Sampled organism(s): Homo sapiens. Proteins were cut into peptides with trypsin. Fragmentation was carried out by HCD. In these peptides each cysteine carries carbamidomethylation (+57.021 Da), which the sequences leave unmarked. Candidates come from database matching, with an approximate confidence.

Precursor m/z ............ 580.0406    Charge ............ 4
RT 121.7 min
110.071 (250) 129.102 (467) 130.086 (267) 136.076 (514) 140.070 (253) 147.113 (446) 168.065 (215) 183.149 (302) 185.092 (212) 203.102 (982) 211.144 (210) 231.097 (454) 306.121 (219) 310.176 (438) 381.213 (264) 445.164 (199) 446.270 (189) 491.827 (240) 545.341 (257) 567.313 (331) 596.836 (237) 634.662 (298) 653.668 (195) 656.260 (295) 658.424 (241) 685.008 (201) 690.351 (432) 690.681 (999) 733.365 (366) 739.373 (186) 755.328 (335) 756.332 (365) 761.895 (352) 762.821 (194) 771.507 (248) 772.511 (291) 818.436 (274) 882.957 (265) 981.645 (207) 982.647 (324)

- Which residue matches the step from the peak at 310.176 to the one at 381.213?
  Taking the difference yields 71.037, in agreement with alanine (A), residue mass 71.037.

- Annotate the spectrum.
  203.102: a2
136.076: imm Y
129.102: y1-H2O
231.097: b2
147.113: y1
310.176: y2
761.895: y13++
567.313: y5
634.662: y16+++
818.436: y14++
130.086: y1-NH3
882.957: y15++
381.213: y3
110.071: imm H
596.836: y10++
653.668: y17+++
739.373: y19+++

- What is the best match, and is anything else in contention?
  #1 TEQGHELSNEERNLLSVAYK (0.99)

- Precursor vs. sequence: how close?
  Referenced to the computed m/z of 580.0409, the error is -0.6 ppm.

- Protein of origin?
  14-3-3 protein beta/alpha (YWHAB, P31946), residues 32 to 51.

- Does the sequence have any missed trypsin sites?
  Cleavage was missed after R12, for a total of 1.